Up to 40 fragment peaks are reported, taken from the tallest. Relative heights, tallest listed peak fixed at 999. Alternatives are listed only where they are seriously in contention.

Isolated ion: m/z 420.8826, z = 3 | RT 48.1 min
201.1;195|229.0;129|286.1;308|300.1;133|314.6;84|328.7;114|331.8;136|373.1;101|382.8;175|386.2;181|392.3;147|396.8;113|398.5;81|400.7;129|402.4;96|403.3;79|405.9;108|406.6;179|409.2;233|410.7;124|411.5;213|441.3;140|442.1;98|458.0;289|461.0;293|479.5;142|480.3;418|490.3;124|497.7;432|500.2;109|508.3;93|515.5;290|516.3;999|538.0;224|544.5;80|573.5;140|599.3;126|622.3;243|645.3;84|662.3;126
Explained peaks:
- 490.3: y3 +WR[+0.9840]K
- 662.3: y5 +GD
- 331.8: y5++
- 573.5: y9++
- 229.0: b2 +DL
- 500.2: b4 +RD
- 599.3: b5 +V
- 300.1: b5++
- 328.7: b6++ +G
- 386.2: b7++ +D
- 479.5: b8++ +W
- 286.1: y2-H2O
- 201.1: a2
Putative peptide: DLRDVGDWR[+0.9840]K
Match probability: 90%
Other candidates: none
Modified residues: citrullination on R9
Molecular formula: C54H85N17O18
Calculated monoisotopic mass: 1259.6258 Da
Intensity explained: 26%
Backbone bonds with an ion: 7 of 9
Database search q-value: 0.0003
Species: Mus musculus
Precursor neutral mass: 1259.626 Da
Order not fixed by the main ion series: R3-D4, R9-K10

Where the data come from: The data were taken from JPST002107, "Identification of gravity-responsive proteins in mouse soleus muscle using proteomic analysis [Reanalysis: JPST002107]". Sample species: Mus musculus. Proteomic study of mouse soleus muscle under altered gravity (spaceflight, hypergravity and hindlimb unloading) to find gravity-responsive proteins linked to muscle and bone loss. Muscles from male C57BL/6J mice were analysed against matched controls, and soluble and insoluble protein fractions appear to have been measured separately. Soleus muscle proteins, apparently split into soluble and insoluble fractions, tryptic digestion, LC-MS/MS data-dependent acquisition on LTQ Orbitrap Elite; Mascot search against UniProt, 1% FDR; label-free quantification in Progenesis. Recorded for this sample: strain: C57BL/6J; material: soleus muscle; treatment: hypergravity. The protease here was trypsin. Measured on LTQ Orbitrap Elite. Expect fragment mass errors of up to 0.5 m/z.